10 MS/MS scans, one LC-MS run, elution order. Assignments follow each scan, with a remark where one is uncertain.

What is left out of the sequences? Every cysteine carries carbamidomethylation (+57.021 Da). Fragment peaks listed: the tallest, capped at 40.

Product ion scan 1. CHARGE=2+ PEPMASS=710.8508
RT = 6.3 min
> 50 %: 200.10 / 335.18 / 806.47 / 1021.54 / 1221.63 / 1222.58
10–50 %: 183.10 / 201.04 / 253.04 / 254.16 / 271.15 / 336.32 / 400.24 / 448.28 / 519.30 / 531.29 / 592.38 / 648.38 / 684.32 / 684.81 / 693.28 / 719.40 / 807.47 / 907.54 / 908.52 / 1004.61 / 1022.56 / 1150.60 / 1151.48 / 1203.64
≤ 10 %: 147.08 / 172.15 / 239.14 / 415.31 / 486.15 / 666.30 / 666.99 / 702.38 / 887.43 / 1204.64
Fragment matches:
| m/z | ion |
|---|---|
| 147.08 | y1 +K |
| 335.18 | y3 +ST |
| 448.28 | y4 +I |
| 519.30 | y5 +A |
| 648.38 | y6 +E |
| 719.40 | y7 +A |
| 806.47 | y8 +S |
| 907.54 | y9 +T |
| 1021.54 | y10 +N |
| 1150.60 | y11 +E |
| 1221.63 | y12 +A |
| 200.10 | b2 +AQ |
| 271.15 | b3 +A |
| 400.24 | b4 +E |
| 1004.61 | y10-NH3 |
| 1203.64 | y12-H2O |
| 666.30 | y13-H2O++ |
| 183.10 | b2-NH3 |
| 253.04 | b3-H2O |
| 254.16 | b3-NH3 |
| 684.32 | b7-H2O |
| 172.15 | a2 |
| 807.47 | y8 13C |
| 908.52 | y9 13C |
| 1022.56 | y10 13C |
| 1151.48 | y11 13C |
| 1204.64 | y12-H2O 13C |
| 1222.58 | y12 13C |
ID: AQAENTSAEAISTK
Match probability: 99%
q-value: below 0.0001; Observed mass: 1419.687 Da

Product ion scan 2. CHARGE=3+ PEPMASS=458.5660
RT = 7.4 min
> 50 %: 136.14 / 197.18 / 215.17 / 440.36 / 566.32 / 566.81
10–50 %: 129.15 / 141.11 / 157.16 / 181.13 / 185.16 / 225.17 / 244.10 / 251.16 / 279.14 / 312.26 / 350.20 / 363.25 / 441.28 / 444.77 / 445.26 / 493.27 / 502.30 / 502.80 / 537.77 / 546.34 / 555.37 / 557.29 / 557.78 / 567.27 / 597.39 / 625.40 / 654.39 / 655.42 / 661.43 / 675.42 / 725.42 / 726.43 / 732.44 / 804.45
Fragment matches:
| m/z | ion |
|---|---|
| 440.36 | y3 +HRK |
| 555.37 | y4 +D |
| 654.39 | y5 +V |
| 725.42 | y6 +A |
| 363.25 | y6++ |
| 444.77 | y7++ +Y |
| 502.30 | y8++ +D |
| 537.77 | y9++ +A |
| 566.32 | y10++ +G |
| 129.15 | y1-H2O |
| 225.17 | b2-H2O |
| 215.17 | a2 |
| 136.14 | Imm-Y |
| 441.28 | y3 13C |
| 655.42 | y5 13C |
| 726.43 | y6 13C |
ID: ELGADYAVDHRK
Match probability: 99%
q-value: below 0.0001; Observed mass: 1372.676 Da

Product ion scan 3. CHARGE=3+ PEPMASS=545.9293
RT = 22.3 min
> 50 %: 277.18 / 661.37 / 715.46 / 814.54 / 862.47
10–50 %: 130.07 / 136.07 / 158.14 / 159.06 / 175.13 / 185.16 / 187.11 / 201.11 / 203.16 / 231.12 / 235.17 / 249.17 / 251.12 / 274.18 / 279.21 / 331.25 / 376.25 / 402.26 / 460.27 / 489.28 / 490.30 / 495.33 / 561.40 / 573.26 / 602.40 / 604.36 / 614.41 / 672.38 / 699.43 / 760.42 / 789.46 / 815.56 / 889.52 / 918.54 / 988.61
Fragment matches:
| m/z | ion |
|---|---|
| 561.40 | y5 |
| 789.46 | y7 +DL |
| 918.54 | y8 +E |
| 130.07 | y1-NH3 |
| 158.14 | a2 |
ID: NATSNTEEDLATLEK
Match probability: 90%
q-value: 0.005; Observed mass: 1634.766 Da

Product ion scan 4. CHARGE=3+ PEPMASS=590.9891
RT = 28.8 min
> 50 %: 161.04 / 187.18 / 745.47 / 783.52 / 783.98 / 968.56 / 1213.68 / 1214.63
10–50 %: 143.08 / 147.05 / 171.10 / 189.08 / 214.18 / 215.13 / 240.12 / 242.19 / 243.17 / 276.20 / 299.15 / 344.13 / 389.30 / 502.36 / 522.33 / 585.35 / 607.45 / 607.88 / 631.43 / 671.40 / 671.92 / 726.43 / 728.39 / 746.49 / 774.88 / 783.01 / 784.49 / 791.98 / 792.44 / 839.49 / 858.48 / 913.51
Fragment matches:
| m/z | ion |
|---|---|
| 147.05 | y1 +K |
| 276.20 | y2 +E |
| 389.30 | y3 +L |
| 502.36 | y4 +I |
| 631.43 | y5 +E |
| 745.47 | y6 +N |
| 858.48 | y7 +L |
| 1213.68 | y10 +PEE |
| 607.45 | y10++ |
| 671.40 | y11++ +K |
| 791.98 | y13++ +QI |
| 189.08 | b2 +ST |
| 913.51 | b8 |
| 171.10 | b2-H2O |
| 299.15 | b3-H2O |
| 161.04 | a2 |
| 728.39 | y6-NH3 or y12++ |
| 585.35 | prec-H2O+++ |
| 746.49 | y6 13C |
| 1214.63 | y10 13C |
ID: STQIKPEELNEILEK
Match probability: 99%
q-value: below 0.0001; Observed mass: 1769.945 Da

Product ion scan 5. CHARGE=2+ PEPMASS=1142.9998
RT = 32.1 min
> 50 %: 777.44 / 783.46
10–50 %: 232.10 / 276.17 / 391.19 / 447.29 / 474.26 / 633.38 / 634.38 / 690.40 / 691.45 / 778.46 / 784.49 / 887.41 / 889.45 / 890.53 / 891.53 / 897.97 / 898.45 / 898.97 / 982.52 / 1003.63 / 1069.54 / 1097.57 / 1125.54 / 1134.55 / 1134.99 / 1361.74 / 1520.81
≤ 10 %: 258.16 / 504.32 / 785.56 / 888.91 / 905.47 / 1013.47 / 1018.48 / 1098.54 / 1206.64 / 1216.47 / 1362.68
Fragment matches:
| m/z | ion |
|---|---|
| 276.17 | y2 +EK |
| 391.19 | y3 +D |
| 504.32 | y4 +I |
| 633.38 | y5 +E |
| 982.52 | y8 +TTF |
| 1069.54 | y9 +S |
| 1206.64 | y10 +H |
| 1520.81 | y13 +NSL |
| 1013.47 | y18++ |
| 1216.47 | b11 |
| 258.16 | y2-H2O |
| 232.10 | a2 |
ID: CVGMDAMNSLHSTTFEIDEK
Match probability: 99%
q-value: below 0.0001; Observed mass: 2283.985 Da

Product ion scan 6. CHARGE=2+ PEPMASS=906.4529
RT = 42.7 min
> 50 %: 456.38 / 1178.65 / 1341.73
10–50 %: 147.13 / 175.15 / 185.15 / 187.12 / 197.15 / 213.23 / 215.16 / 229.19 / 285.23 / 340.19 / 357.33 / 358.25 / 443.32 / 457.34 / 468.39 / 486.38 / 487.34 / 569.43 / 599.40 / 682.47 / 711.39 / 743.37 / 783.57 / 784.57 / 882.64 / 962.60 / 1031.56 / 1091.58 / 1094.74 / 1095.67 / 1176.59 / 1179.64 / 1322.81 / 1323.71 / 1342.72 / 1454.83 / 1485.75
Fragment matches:
| m/z | ion |
|---|---|
| 147.13 | y1 +K |
| 357.33 | y3 +PL |
| 486.38 | y4 +E |
| 599.40 | y5 +I |
| 962.60 | y8 +SEF |
| 1091.58 | y9 +E |
| 1178.65 | y10 +S |
| 1341.73 | y11 +Y |
| 1454.83 | y12 +L |
| 358.25 | b3 +ELD |
| 468.39 | y4-H2O |
| 1323.71 | y11-H2O |
| 340.19 | b3-H2O |
| 215.16 | a2 |
| 443.32 | a4 |
| 1179.64 | y10 13C |
| 1342.72 | y11 13C |
ID: ELDLYSESEFIEPLK
Match probability: 99%
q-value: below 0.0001; Observed mass: 1810.891 Da

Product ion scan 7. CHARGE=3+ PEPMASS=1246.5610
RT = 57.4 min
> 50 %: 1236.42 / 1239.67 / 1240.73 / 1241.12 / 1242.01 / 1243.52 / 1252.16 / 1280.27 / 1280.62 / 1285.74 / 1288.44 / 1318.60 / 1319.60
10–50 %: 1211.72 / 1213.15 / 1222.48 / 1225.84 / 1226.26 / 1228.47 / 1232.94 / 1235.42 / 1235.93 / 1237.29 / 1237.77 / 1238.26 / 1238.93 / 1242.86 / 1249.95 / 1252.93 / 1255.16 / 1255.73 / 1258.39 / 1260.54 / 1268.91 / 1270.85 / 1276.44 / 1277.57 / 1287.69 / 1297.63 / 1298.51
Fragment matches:
| m/z | ion |
|---|---|
| 1318.60 | y11 |
| 1319.60 | y11 13C |
ID: DVSELGEDPSQFLEMDGLICAIPTWNTGEDENR
Match probability: 60%
Runners-up: none of these [40%]
Observed mass: 3736.661 Da

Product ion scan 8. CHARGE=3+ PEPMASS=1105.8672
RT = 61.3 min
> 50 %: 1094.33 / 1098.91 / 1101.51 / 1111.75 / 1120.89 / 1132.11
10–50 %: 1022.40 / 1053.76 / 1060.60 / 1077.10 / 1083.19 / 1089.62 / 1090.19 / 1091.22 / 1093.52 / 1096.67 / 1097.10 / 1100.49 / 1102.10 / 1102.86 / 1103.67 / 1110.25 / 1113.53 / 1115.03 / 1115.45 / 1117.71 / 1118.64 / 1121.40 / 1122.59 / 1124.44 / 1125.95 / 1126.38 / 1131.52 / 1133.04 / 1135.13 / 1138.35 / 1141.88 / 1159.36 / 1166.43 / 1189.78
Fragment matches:
| m/z | ion |
|---|---|
| 1094.33 | y19++ |
ID: AALTANELATTAEFFSFGTNDLTQGTFSFSR
Match probability: 60%
Runners-up: none of these [40%]
Observed mass: 3314.580 Da

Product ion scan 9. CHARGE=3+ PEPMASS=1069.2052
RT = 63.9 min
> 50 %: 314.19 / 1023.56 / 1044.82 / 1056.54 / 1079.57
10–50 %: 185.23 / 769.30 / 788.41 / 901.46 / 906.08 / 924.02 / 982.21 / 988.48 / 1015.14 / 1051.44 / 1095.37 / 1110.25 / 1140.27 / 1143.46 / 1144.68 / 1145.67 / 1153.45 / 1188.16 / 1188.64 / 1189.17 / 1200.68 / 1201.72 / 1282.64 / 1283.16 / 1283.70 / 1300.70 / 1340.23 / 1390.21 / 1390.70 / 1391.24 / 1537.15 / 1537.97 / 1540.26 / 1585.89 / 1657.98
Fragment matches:
| m/z | ion |
|---|---|
| 788.41 | y6 |
| 901.46 | y7 +I |
| 1200.68 | y10 +SLV |
| 1585.89 | y14 |
| 1188.16 | y23++ |
| 1390.21 | y27++ |
| 185.23 | b2 +IA |
| 314.19 | b3 +E |
| 1153.45 | b24++ |
| 1537.97 | y30-H2O++ |
| 1143.46 | b12-H2O |
| 1282.64 | y25++ or y11-NH3 |
| 1201.72 | y10 13C |
ID: IAEITDGMSGADTSSIANTAVSLVIHEFLDK
Match probability: 90%
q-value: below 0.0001; Observed mass: 3204.594 Da

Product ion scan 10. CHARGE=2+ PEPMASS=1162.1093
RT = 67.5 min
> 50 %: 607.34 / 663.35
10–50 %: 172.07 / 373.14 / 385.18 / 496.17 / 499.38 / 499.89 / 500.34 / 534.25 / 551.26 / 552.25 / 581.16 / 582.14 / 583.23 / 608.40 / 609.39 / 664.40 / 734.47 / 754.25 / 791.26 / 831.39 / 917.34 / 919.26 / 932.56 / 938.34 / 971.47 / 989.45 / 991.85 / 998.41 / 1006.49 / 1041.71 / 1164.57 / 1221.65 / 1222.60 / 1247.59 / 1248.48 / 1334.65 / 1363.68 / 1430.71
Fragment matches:
| m/z | ion |
|---|---|
| 534.25 | y5 |
| 734.47 | y7 +TV |
| 1164.57 | y11 |
| 1221.65 | y12 +G |
| 1334.65 | y13 +L |
| 989.45 | b9 |
| 1430.71 | y14-NH3 |
| 971.47 | b9-H2O |
| 1222.60 | y12 13C |
ID: TMITEATQILGTSEITVTTNAK
Match probability: 60%
Runners-up: none of these [40%]
Observed mass: 2322.204 Da

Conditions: Biological source: Nitrosopumilus maritimus SCM1. Enzyme used for proteolysis: trypsin. Instrument for these spectra: Orbitrap Fusion. Fragment masses are of low resolution, good to about 0.5 m/z.